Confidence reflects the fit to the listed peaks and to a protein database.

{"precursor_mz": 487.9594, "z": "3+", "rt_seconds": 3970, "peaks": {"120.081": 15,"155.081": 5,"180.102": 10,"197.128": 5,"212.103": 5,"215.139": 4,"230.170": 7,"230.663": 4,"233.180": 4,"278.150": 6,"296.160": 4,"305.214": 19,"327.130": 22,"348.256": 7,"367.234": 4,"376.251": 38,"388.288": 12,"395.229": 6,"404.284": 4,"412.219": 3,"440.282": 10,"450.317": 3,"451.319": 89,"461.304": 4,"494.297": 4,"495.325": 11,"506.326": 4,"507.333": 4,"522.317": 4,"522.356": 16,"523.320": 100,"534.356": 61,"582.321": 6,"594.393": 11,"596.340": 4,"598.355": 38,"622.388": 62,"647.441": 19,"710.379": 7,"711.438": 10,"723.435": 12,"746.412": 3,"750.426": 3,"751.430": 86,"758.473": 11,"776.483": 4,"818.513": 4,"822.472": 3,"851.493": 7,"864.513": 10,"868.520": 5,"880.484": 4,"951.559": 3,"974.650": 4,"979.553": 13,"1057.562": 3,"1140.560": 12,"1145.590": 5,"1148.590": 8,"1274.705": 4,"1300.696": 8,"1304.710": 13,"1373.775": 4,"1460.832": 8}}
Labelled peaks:
m/z 120.081: immonium F
m/z 305.214: cleaved tag
m/z 348.256: a1
m/z 376.251: b1
m/z 451.319: y1
m/z 495.325: a2
m/z 523.320: b2
m/z 534.356: y2-CH4SO
m/z 594.393: a3
m/z 598.355: y2
m/z 622.388: b3
m/z 647.441: y3-CH4SO
m/z 711.438: y3
m/z 723.435: a4
m/z 751.430: b4
m/z 776.483: y4-CH4SO
m/z 822.472: y4-H2O
m/z 864.513: b5
Peptide matches:
#1 (tmtpro)-AFVELM(ox)K(tmtpro) - 0.99
Molecular formula: C55[13C]14H114N10[15N]4O17S | Share of listed intensity explained: 67% | Backbone bonds with an ion: 6 of 6 | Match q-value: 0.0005 | Protein match: Phosphoacetylglucosamine mutase (Pgm3, A6I1U8) | Taxon: Rattus norvegicus | Precursor neutral mass: 1460.856 Da | Residues the ladder does not order: none

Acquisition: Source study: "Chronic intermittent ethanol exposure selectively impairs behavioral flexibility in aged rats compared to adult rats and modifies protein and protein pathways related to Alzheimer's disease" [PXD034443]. Organism: Rattus norvegicus. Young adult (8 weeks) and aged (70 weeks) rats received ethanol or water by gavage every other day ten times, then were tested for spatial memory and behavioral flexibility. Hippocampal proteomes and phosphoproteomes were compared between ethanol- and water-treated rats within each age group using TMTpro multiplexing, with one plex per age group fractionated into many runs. Conditions of this sample: material: hippocampus; time: aged (70 weeks old at start); tmt mix: ethanol gavage and water gavage rats; fraction: 11. Enzyme used for proteolysis: trypsin. Instrument of acquisition: Q Exactive HF.